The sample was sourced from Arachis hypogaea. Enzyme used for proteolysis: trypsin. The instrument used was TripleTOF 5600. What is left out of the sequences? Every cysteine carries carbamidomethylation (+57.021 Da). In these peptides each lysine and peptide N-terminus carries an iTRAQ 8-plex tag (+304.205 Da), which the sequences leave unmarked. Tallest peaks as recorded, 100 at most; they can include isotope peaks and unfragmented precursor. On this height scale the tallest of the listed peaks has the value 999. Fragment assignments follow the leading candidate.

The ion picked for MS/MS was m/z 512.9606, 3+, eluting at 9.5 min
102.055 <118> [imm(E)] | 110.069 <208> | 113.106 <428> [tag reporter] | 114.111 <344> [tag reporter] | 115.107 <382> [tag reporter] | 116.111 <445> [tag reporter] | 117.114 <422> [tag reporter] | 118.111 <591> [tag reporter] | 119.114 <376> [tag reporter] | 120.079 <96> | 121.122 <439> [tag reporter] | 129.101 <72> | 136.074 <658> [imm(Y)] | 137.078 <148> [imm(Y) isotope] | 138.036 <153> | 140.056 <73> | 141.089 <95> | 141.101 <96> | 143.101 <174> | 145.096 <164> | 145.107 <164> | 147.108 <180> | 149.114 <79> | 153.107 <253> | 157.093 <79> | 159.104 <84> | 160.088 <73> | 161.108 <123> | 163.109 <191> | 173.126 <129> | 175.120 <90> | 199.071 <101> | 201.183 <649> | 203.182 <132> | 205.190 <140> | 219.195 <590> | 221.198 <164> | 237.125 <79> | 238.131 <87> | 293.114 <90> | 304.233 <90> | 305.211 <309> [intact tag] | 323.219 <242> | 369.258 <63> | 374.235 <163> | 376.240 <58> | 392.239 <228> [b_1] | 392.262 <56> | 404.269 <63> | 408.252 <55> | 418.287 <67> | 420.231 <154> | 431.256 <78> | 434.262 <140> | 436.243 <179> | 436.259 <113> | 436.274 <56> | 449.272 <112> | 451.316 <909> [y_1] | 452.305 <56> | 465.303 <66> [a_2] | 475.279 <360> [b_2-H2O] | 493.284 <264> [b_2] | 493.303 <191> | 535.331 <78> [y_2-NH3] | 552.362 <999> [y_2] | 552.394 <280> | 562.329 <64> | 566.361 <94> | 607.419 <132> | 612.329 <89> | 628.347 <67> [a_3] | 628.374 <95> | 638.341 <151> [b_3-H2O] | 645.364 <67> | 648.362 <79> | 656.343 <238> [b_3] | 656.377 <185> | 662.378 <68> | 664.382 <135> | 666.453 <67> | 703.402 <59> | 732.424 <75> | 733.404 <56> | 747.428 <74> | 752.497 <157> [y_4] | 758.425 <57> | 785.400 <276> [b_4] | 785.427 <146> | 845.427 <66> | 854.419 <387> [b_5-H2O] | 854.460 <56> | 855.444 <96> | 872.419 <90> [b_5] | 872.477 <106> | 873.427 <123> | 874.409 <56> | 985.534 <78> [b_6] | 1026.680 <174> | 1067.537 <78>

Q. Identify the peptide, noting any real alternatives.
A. STYESITK (99%)